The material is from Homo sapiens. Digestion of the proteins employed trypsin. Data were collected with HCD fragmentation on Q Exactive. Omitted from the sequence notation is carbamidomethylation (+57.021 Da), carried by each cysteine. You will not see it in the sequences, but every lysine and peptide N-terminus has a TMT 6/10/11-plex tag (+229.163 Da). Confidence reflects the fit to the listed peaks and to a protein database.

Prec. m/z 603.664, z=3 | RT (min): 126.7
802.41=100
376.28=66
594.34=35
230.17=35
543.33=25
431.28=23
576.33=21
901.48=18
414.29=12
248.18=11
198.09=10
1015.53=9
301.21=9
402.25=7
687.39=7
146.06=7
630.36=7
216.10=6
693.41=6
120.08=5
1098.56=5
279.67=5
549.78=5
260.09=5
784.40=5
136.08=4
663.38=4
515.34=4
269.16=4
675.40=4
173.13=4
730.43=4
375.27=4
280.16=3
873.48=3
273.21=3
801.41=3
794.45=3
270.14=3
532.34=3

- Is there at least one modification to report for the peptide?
  Yes. Mods: dioxidation on W11.

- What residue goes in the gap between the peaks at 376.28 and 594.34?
  A residue mass of 218.07, that of tryptophan (W) with dioxidation, matches the observed gap of 218.06.

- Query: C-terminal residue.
  K, lysine.

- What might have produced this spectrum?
  ALESGDVNTVW(+31.99)K
Estimated confidence: 90%

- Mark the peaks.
  376.28: y1 +K | 594.34: y2 +W(+31.99) | 693.41: y3 +V | 794.45: y4 +T | 301.21: b1 +A | 414.29: b2 +L | 543.33: b3 +E | 630.36: b4 +S | 687.39: b5 +G | 802.41: b6 +D | 901.48: b7 +V | 1015.53: b8 +N | 576.33: y2-H2O | 675.40: y3-H2O | 784.40: b6-H2O | 1098.56: b9-H2O | 273.21: a1 | 515.34: a3 | 873.48: a7 | 198.09: int(NT-H2O) | 216.10: int(NT) | 260.09: int(SGD) | 230.17: cleaved tag

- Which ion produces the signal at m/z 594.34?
  For m/z 594.34, the assignment is y2: the last 2 residues (WK), charge 1+.

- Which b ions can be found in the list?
  b1, b2, b3, b4, b5, b6, b7 and b8.